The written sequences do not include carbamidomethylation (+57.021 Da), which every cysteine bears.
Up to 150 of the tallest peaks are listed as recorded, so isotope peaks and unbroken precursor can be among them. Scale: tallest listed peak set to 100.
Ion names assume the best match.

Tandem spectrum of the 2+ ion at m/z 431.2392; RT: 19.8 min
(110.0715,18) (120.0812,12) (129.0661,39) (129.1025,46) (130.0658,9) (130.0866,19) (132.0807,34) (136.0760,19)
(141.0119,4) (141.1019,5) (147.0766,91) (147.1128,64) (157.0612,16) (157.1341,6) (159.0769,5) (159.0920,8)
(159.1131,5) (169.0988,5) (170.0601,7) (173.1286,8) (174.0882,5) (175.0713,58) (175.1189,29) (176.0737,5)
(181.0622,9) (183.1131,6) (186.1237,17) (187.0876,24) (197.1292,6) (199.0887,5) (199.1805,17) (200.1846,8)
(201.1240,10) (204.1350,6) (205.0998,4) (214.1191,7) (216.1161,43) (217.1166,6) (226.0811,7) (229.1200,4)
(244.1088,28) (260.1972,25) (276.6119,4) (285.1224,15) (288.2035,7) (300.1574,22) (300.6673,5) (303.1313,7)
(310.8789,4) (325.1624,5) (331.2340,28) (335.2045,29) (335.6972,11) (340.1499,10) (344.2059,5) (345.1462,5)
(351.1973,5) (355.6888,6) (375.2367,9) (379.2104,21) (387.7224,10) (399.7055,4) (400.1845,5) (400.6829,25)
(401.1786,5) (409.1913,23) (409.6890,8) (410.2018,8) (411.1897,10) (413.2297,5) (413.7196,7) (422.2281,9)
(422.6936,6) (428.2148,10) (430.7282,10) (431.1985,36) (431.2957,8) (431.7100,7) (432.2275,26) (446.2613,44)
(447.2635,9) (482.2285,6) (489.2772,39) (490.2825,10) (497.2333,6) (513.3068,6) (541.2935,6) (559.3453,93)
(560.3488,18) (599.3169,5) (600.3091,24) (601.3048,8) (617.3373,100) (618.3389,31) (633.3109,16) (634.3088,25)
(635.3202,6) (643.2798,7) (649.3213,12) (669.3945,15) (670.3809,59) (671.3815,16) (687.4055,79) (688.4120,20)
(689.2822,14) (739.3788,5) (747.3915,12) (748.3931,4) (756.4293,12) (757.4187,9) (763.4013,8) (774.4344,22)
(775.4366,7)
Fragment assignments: y1 +K (147.1128); y2 +L (260.1972); y3 +A (331.2340); y4 +D (446.2613); y5 +L (559.3453); y6 +Q (687.4055); y6^2 (344.2059); y7 +S (774.4344); y7^2 (387.7224); b2 +SS (175.0713); b3 +Q (303.1313); y1-H2O (129.1025); y1-NH3 (130.0866); y6-H2O (669.3945); y6-NH3 (670.3809); y6-H2O^2 (335.2045); y7-H2O (756.4293); y7-NH3^2 (379.2104); b2-H2O (157.0612); b3-H2O (285.1224); a2 (147.0766); precursor-H2O^2 (422.2281); internal-LD-CO (201.1240); internal-LD (229.1200); internal-LDA (300.1574); internal-QLDA (428.2148); b2 13C (176.0737); y4 13C (447.2635); y5 13C (560.3488); y6-NH3 13C (671.3815); y6 13C (688.4120); y7 13C (775.4366)
Peptide matches:
* SSQLDALK (secure)
Formula: C36H64N10O14 | Calculated mass: 860.4603 Da | Error: +4.1 ppm | Backbone bonds with an ion: 7 of 7 | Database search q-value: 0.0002 | Protein's organism: Mus musculus | Neutral mass: 860.464 Da | Residues the ladder does not order: none

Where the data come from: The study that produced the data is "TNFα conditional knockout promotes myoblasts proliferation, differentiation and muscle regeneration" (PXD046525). The sample under study is from Mus musculus. Recorded for this sample: material: primary myoblasts; genotype: floxed control (Tnf flox); time: 2 days differentiation; extract: cytoplasmic protein fraction. Peptides were generated by digestion with trypsin. How were the spectra acquired? On Orbitrap Exploris 480, using HCD.